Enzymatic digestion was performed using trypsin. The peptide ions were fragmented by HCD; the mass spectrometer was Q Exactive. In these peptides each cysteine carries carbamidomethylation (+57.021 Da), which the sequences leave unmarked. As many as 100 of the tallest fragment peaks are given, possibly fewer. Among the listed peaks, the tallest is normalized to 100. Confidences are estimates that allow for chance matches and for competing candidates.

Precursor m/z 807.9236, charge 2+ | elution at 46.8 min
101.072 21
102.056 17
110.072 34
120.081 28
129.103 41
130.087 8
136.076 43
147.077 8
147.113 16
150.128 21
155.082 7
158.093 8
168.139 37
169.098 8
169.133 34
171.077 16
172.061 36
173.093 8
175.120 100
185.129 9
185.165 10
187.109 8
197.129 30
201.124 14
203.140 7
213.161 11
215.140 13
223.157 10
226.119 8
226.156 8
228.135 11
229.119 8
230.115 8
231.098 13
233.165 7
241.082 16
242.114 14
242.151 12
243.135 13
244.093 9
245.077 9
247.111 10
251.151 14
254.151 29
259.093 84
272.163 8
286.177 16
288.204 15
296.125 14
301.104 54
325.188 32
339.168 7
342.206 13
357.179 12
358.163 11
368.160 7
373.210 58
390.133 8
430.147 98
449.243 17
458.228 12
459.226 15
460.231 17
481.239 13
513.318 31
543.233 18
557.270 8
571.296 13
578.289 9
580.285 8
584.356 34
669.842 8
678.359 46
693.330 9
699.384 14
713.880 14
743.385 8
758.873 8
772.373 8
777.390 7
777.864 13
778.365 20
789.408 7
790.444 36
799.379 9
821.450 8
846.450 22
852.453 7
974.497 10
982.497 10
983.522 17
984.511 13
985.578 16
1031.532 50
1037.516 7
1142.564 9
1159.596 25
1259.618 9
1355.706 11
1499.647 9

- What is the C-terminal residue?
  Arginine (R).

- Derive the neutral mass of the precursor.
  In daltons, 1613.833, from (m/z − 1.00728) × 2.

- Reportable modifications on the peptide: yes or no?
  No, none to report.

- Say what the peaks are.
  Imm-Q (101.07); Imm-F (120.08); y1-17 (158.09); b2-18 (171.08); y1 (175.12); internal APG (226.12); b3-18 (242.11); internal GAL (242.15); y2 (288.20); internal PVQ (325.19); b4-18 (339.17); b4 (357.18); y5 (513.32); y11-18(2+) (571.30); y6 (584.36); y13-17(2+) (669.84); y13(2+) (678.36); y7 (699.38); y14(2+) (713.88); y8 (846.45); y9 (974.50); y10 (1031.53); y11-17 (1142.56); y11 (1159.60); y13 (1355.71)

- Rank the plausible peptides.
  TSAPVQGQFDAPGALR 0.99

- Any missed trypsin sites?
  Zero missed sites.

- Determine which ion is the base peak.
  The peak at m/z 175.120 comes from y1, that is, the last residue (R), charge 1+.

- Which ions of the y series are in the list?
  y1, y2, y5, y6, y7, y8, y9, y10, y11, y13 and y14.